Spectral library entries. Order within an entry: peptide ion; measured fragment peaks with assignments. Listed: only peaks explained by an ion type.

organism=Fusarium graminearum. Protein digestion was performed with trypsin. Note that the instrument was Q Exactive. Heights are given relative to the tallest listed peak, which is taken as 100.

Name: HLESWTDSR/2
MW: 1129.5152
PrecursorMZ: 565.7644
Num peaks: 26
84.045 4 E-H2O immonium
86.097 28 L/I immonium
102.056 3 E immonium
110.072 100 H immonium
112.087 3 R-NH3 immonium
158.092 5 y1-NH3
159.092 3 W immonium
175.120 14 y1
223.156 53 a2
245.125 5 y2-NH3
251.151 54 b2
262.152 68 y2
360.153 2 y3-NH3
362.183 16 b3-H2O
380.194 3 b3
467.226 3 b4
478.227 3 y4
556.761 2 prec-H2O++
557.260 2 prec-H2O++ 13C
664.307 3 y5
751.338 18 y6
851.368 2 b7-H2O
862.371 6 y7-H2O
869.380 6 b7
880.381 52 y7
993.466 28 y8
Probability: 99%

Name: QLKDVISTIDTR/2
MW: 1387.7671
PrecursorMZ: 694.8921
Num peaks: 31
101.072 6 a1
175.120 16 y1
187.145 12 int(TI-CO)
197.129 16 int(TI-H2O)
214.156 29 a2
215.140 13 int(TI)
224.140 21 b2-H2O
242.150 9 b2
242.188 3 int(LK)
244.130 6 int(KD)
276.167 100 y2
343.199 4 int(KDV)
352.234 6 b3-H2O
391.195 6 y3
456.282 4 int(LKDV)
467.264 9 b4-H2O
468.247 24 b4-NH3
504.275 4 y4
566.331 6 b5-H2O
567.317 17 b5-NH3
574.321 15 y10++
605.329 7 y5
679.413 5 b6-H2O
680.402 4 b6-NH3
685.888 55 prec-H2O++
692.359 46 y6
805.445 52 y7
904.514 31 y8
1019.539 56 y9
1095.604 12 b10-H2O
1147.636 37 y10
Probability: 99%

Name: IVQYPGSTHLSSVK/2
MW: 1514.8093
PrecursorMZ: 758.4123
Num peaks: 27
129.103 2 y1-H2O
130.087 2 y1-NH3
136.076 5 Y immonium
147.113 6 y1
185.165 29 a2
213.160 26 b2
228.135 14 int(VQ)
264.135 14 int(QY-CO)
292.130 8 int(QY)
323.209 2 b3-H2O
341.219 56 b3
420.247 4 y4
476.284 3 a4
480.221 6 int(PGSTH)
504.283 5 b4
506.778 17 y10++
533.331 5 y5
588.304 8 y11++
593.306 10 int(PGSTHL)
643.333 5 y12-H2O++
643.829 9 y12-NH3++
670.389 5 y6
915.496 8 y9
994.531 6 y10-H2O
1012.545 100 y10
1175.606 24 y11
1286.640 8 y12-NH3
Probability: 99%

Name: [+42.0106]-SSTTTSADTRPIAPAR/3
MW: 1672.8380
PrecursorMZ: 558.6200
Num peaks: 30
130.050 4 b1
175.120 12 y1
185.093 9 int(TT-H2O)
189.088 4 a2
199.071 8 b2-H2O
203.103 2 int(TT)
217.082 2 b2
258.158 3 int(TR)
300.120 11 b3-H2O
312.696 2 y6++
326.183 6 y3-NH3
343.210 3 y3
401.169 8 b4-H2O
414.245 4 y4
441.271 100 y8++
498.784 7 y9++
502.216 3 b5-H2O
534.305 10 y10++
568.814 2 y11-H2O++
577.819 42 y11++
619.336 5 y12-H2O++
624.385 31 y6
628.343 63 y12++
669.861 3 y13-H2O++
678.867 50 y13++
720.381 3 y14-H2O++
729.392 15 y14++
772.914 6 y15++
864.512 2 y8-NH3
979.528 4 y9-NH3
Probability: 99%

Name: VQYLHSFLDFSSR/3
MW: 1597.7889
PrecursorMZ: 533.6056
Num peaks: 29
120.081 25 F immonium
136.076 15 Y immonium
175.120 17 y1
211.108 14 b2-NH3
225.099 14 int(HS)
228.135 22 b2
235.109 8 int(SF)
251.150 16 int(LH)
262.151 6 y2
264.134 8 int(QY-CO)
292.129 7 int(QY)
349.184 21 y3
391.198 6 b3
405.213 6 int(QYL)
414.215 24 int(YLH)
496.253 70 y4
539.261 34 y9-H2O++
548.266 50 y9++
595.801 6 y10-H2O++
611.280 50 y5
686.342 7 y11++
724.364 32 y6
741.358 18 y12-H2O++
741.860 32 y12-NH3++
871.434 44 y7
940.455 8 y8-H2O
958.466 100 y8
1095.526 31 y9
1208.617 9 y10
Probability: 99%

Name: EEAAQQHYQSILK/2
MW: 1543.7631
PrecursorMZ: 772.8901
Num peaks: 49
110.072 14 H immonium
129.103 72 y1-H2O
130.087 55 y1-NH3
147.113 100 y1
200.103 14 int(AQ)
231.098 42 a2
241.082 30 b2-H2O
242.186 12 y2-H2O
259.093 55 b2
260.197 90 y2
271.141 16 int(AAQ)
312.120 65 b3-H2O
330.131 44 b3
373.282 11 y3
383.156 35 b4-H2O
400.182 11 int(EAAQ)
401.168 20 b4
429.189 11 int(QHY)
460.316 32 y4
511.217 11 b5-H2O
529.230 13 b5
563.808 23 y9-H2O++
577.748 12 b10-H2O++
586.757 9 b10++
588.377 24 y5
608.329 24 y10++
635.336 12 y11-NH3++
643.848 36 y11++
657.284 9 b6
751.437 59 y6
763.887 52 prec-H2O++
766.349 10 a7
776.337 17 b7-H2O
794.343 20 b7
888.498 78 y7
939.399 10 b8-H2O
957.416 23 b8
999.521 24 y8-NH3
1016.558 35 y8
1067.453 17 b9-H2O
1085.479 24 b9
1127.575 13 y9-NH3
1144.624 28 y9
1154.495 31 b10-H2O
1155.470 17 b10-NH3
1172.506 21 b10
1215.653 28 y10
1267.561 29 b11-H2O
1285.576 13 b11
Probability: 99%